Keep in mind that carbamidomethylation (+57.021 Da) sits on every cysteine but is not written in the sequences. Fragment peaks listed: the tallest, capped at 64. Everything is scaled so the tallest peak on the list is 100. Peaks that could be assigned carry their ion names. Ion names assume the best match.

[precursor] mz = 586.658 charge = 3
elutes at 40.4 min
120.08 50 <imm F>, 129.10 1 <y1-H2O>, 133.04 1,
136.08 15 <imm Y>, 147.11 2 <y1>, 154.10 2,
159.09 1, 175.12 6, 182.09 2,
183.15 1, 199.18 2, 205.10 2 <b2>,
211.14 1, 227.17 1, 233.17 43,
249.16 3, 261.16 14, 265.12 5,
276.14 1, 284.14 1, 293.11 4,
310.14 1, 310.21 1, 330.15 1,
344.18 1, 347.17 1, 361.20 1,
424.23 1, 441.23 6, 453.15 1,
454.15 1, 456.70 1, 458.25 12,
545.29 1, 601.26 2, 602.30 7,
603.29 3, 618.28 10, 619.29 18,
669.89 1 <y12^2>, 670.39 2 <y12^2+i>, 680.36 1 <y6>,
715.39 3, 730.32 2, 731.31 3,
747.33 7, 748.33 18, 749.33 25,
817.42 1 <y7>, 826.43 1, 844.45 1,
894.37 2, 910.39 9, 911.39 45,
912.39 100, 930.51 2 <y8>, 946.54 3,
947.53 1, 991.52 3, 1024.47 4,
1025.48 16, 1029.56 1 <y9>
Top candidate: FGSQPIVVLHGYEAIK (prob. 85%) / other (prob. 15%)
Modifications: none | Molecular formula: C83H128N20O22 | Calculated monoisotopic mass: 1756.9512 Da | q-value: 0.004 | Stretches of unproven order: F1-G2, S3-Q4, P5-V7, G11-I15

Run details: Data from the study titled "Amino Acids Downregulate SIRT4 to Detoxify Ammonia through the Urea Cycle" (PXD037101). The sample was taken from Mus musculus. Conditions of this sample: material: liver; extract: carbamyl-lysine peptide immunoenrichment. Enzyme used for proteolysis: trypsin. The measurements used Orbitrap Fusion Lumos as the mass spectrometer and HCD for fragmentation.